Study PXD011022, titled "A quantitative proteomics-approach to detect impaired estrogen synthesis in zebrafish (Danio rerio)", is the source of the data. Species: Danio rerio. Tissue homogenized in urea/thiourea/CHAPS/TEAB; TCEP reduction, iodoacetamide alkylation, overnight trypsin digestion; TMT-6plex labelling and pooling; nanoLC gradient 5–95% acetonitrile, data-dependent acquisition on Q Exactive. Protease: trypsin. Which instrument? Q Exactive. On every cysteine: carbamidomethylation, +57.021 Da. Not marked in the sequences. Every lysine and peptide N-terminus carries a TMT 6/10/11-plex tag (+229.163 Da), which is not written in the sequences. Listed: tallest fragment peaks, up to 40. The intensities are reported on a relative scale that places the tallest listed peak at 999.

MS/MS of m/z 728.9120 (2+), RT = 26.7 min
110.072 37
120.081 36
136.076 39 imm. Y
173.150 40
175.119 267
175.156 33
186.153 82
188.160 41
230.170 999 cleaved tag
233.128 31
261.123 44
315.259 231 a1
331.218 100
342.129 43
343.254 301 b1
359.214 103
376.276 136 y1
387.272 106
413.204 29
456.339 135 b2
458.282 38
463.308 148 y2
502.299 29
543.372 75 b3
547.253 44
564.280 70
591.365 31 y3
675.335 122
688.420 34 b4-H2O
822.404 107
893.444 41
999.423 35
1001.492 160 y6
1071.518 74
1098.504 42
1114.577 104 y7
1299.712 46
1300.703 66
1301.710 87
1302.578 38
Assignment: LISYCQSK
Confidence: 0.99
Formula: C59[13C]8H111N13[15N]2O18S; Theoretical neutral mass: 1455.8161 Da; Share of listed intensity explained: 57%; Bond coverage: 6 of 7; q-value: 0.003; Species: Danio rerio; Order taken from the database: Y4-C5